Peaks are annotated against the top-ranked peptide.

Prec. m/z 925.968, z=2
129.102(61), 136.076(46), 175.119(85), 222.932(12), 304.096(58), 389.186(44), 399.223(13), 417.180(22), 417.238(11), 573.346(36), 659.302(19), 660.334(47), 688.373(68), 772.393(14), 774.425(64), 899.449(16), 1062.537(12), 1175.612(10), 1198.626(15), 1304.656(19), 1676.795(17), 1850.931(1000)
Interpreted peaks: {"y1": 175.119, "y4": 573.346, "y5": 688.373, "y12 2+": 774.425, "b3": 304.096, "b4": 417.180, "b6": 659.302, "b7": 772.393, "y7-NH3": 899.449, "y9-NH3": 1175.612, "y10-NH3": 1304.656, "a4": 389.186, "p": 1850.931, "internal-GDIL": 399.223, "Y immonium": 136.076}
Interpretation: MGDILELYLDDRLER (99%)
PTMs: none
Formula: C80H131N21O27S
Calculated mass: 1849.9244 Da
Organism: Nitrososphaera viennensis
Stretches of unproven order: M1-D3, L5-E6, Y8-D10, R12-E14

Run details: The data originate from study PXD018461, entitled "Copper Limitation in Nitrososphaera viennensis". Sample organism: Nitrososphaera viennensis EN76. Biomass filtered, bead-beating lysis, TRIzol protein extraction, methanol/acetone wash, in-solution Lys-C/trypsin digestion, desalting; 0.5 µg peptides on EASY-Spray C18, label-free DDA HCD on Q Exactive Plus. Sample details: strain: EN76; material: cells; treatment: copper limitation (TETA chelator); time: 13 days; extract: TRIzol protein extract. The sample was digested using trypsin. Instrument of acquisition: Q Exactive Plus. The software merged each recognised isotope cluster into one peak at charge 1.